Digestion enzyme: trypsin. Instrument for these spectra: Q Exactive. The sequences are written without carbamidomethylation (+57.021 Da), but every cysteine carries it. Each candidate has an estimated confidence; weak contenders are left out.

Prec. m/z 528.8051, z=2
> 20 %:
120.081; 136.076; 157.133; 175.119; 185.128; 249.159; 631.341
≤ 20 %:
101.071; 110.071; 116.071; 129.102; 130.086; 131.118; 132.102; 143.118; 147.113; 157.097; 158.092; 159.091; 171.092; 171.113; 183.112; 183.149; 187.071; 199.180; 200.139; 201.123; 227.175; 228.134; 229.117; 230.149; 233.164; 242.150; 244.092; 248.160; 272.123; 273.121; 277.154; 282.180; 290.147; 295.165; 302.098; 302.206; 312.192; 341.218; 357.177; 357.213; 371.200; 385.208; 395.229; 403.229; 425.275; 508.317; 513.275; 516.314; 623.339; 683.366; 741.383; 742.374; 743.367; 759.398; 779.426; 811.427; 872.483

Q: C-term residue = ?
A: Arginine, written R.

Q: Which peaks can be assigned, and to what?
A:
157.133: a2
631.341: y5
175.119: y1
185.128: b2
872.483: y7
759.398: y6
516.314: y4
742.374: y6-NH3
403.229: y3
290.147: y2
357.177: int(LQD)
741.383: y6-H2O
101.071: imm(Q)
273.121: y2-NH3
371.200: y6-H2O²⁺
158.092: y1-NH3

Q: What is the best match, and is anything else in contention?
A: ALLQDLIDR
Confidence: 99%

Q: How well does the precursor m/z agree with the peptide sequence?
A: By calculation the m/z is 528.8060, which means an error of -1.8 ppm.

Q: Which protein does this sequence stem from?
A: Glycerol-3-phosphate phosphatase 1 (pdx-3, Q7SCS3), residues 107 to 115.